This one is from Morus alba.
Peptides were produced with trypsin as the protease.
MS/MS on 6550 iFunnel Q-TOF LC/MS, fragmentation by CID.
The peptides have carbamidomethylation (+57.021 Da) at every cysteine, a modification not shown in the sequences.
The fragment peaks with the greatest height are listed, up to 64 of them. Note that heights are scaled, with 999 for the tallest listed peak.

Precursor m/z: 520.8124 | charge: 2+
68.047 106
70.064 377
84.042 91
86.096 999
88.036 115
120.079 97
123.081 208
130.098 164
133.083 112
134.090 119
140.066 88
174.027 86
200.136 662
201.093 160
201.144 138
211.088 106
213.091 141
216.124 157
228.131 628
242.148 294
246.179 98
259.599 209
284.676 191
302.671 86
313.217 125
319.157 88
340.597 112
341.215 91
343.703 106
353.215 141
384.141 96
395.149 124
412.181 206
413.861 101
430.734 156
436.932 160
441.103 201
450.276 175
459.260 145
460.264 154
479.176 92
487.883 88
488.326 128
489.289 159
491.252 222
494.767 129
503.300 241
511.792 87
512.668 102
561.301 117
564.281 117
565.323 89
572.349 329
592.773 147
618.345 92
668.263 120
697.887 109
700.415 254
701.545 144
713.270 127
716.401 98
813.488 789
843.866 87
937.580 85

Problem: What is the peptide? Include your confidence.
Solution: NLLQLNLGR
Match confidence: 98%

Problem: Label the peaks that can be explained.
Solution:
459.260  y4
572.349  y5 +L
700.415  y6 +Q
813.488  y7 +L
228.131  b2 +NL
341.215  b3 +L
565.323  b5-NH3
200.136  a2
313.217  a3
84.042  Q-NH3 immonium
86.096  L/I immonium